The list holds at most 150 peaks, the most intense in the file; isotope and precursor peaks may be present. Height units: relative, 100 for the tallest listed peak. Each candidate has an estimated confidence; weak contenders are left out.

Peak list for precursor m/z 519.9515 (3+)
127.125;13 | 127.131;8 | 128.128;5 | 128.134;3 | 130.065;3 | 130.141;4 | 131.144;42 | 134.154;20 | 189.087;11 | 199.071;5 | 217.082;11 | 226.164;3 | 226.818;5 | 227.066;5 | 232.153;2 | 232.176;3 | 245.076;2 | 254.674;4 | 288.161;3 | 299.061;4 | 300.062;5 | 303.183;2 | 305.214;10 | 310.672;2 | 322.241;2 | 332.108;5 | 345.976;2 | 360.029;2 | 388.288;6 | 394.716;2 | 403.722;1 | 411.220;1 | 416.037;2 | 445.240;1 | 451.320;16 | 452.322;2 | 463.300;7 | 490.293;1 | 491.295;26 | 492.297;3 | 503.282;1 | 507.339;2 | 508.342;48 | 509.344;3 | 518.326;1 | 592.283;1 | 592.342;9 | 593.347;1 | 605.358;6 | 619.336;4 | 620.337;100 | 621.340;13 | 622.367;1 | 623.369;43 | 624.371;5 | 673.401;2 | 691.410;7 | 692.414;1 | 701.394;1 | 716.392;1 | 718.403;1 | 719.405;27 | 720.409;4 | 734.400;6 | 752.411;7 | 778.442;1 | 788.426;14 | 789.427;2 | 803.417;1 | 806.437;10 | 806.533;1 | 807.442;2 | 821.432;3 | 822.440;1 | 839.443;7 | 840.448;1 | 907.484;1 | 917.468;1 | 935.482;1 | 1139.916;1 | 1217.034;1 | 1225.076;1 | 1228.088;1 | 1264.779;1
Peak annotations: 451.320 (y1) | 226.164 (y1^2) | 508.342 (y2) | 254.674 (y2^2) | 623.369 (y3) | 752.411 (y4) | 839.443 (y5) | 491.295 (b1) | 620.337 (b2) | 719.405 (b3) | 806.437 (b4) | 935.482 (b5) | 605.358 (y3-H2O) | 303.183 (y3-H2O^2) | 734.400 (y4-H2O) | 821.432 (y5-H2O) | 411.220 (y5-H2O^2) | 701.394 (b3-H2O) | 788.426 (b4-H2O) | 917.468 (b5-H2O) | 463.300 (a1) | 592.342 (a2) | 691.410 (a3) | 778.442 (a4) | 907.484 (a5) | 189.087 (int(SE-CO)) | 199.071 (int(SE-H2O)) | 217.082 (int(SE)) | 227.066 (int(ED-H2O)) | 245.076 (int(ED)) | 332.108 (int(SED)) | 305.214 (intact tag) | 127.125 (reporter) | 127.131 (reporter) | 128.128 (reporter) | 128.134 (reporter) | 130.141 (reporter) | 131.144 (reporter) | 134.154 (reporter) | 452.322 (y1 13C) | 492.297 (b1 13C) | 509.344 (y2 13C) | 593.347 (a2 13C) | 621.340 (b2 13C) | 624.371 (y3 13C) | 692.414 (a3 13C) | 720.409 (b3 13C) | 789.427 (b4-H2O 13C) | 807.442 (b4 13C) | 822.440 (y5-H2O 13C) | 840.448 (y5 13C)
Plausible peptides:
1. [TMTpro]-WEVSEDGK[TMTpro], probability 99%
Mods: a TMTpro tag on the N-terminus and a TMTpro tag on K8 | Formula: C57[13C]14H110N12[15N]4O22 | Theoretical neutral mass: 1556.8332 Da | Precursor mass error: -0.3 ppm | Backbone bonds with an ion: 7 of 7 | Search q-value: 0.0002 | Neutral mass: 1556.833 Da

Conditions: For digestion, trypsin was used. Acquisition instrument: Orbitrap Fusion Lumos.